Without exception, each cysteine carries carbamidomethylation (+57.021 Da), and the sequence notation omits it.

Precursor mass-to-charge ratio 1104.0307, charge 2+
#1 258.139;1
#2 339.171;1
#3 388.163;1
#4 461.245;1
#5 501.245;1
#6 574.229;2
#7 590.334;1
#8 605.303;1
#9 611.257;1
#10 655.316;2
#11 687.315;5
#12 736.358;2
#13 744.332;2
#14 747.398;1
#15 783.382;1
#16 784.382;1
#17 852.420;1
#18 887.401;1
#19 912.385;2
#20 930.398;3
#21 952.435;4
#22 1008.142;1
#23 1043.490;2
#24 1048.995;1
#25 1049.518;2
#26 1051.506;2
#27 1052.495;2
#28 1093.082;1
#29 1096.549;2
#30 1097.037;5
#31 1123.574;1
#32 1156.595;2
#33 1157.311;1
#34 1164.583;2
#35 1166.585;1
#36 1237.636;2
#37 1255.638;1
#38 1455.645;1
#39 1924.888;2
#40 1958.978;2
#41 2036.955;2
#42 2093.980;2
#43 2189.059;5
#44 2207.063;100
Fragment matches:
  501.245 b5
  605.303 y5
  687.315 b7
  736.358 y6
  744.332 b8
  912.385 b10-H2O
  930.398 b10
  952.435 y8
  1043.490 b11
  1051.506 y9
  1164.583 y10
  1237.636 b13-H2O
  1255.638 b13
  2036.955 y19
  2093.980 y20
  2207.063 precursor
What it could be:
  IGLGCGEGGEIIVTDMDTIEK, 0.99
Mods: only the fixed ones
Calculated monoisotopic mass: 2206.0497 Da
Error: -1.3 ppm
Intensity explained: 74%
Backbone bonds with an ion: 11 of 20
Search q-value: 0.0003
Species: Homo sapiens
Cleavage: one end was not made by the enzyme
Order not shown by the fragments: L3-C5, G6-E7, G9-E10, T14-D15, D17-K21

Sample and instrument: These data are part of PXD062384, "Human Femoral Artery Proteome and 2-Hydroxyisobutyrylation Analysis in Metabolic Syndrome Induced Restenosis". Origin (species): Homo sapiens. The proteins underwent trypsin digestion. MS used: timsTOF Pro. The peak lists were processed by MaxQuant, which moves fragments of known charge to their 1+ m/z.